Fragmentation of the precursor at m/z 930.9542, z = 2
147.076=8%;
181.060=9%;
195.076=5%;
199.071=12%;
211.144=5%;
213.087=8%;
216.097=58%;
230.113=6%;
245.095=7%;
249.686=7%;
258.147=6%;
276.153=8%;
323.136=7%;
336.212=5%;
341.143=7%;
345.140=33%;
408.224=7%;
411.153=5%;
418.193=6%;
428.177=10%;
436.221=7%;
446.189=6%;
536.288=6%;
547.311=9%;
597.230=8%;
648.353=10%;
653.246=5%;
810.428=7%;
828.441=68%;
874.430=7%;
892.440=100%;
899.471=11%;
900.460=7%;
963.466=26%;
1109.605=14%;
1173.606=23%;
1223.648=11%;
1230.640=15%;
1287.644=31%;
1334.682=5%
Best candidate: SQETQGGPLAPM[Oxidation]TGTIEK
Posterior probability: 98%
Modified residues: oxidation on M12 | Calculated mass: 1859.8935 Da | Precursor mass error: +0.2 ppm | Matched intensity: 75% | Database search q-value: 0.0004 | From protein: Methylcrotonoyl-CoA carboxylase subunit alpha, mitochondrial (MCCC1, Q96RQ3) | Protein positions: 642-659 | Species: Homo sapiens | Measured neutral mass: 1859.894 Da
Annotation:
147.076=8% ?;
181.060=9% ?;
195.076=5% ?;
199.071=12% b(2)-NH3+;
211.144=5% PL internal;
213.087=8% ?;
216.097=58% b(2)+;
230.113=6% TQ internal;
245.095=7% PM[Oxidation] internal;
249.686=7% ?;
258.147=6% y(2)-H2O+;
276.153=8% y(2)+;
323.136=7% ?;
336.212=5% ?;
341.143=7% ?;
345.140=33% b(3)+;
408.224=7% ?;
411.153=5% ?;
418.193=6% a(4)+;
428.177=10% b(4)-H2O+;
436.221=7% ?;
446.189=6% b(4)+;
536.288=6% ?;
547.311=9% y(5)+;
597.230=8% ?;
648.353=10% y(6)+;
653.246=5% ?;
810.428=7% ?;
828.441=68% y(8)-CH4SO+;
874.430=7% y(8)-H2O+;
892.440=100% y(8)+;
899.471=11% ?;
900.460=7% ?;
963.466=26% y(9)+;
1109.605=14% ?;
1173.606=23% y(11)+;
1223.648=11% ?;
1230.640=15% y(12)+;
1287.644=31% y(13)+;
1334.682=5% ?

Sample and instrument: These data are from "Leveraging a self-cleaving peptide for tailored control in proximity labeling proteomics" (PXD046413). Biological source: Homo sapiens. Sample conditions: material: cells; extract: streptavidin pull-down of biotinylated proteins. Digestion was done with trypsin. The experiment used Q Exactive HF as its mass spectrometer. Peaks come from MaxQuant's processed lists, in which most multiply charged fragments are given as 1+.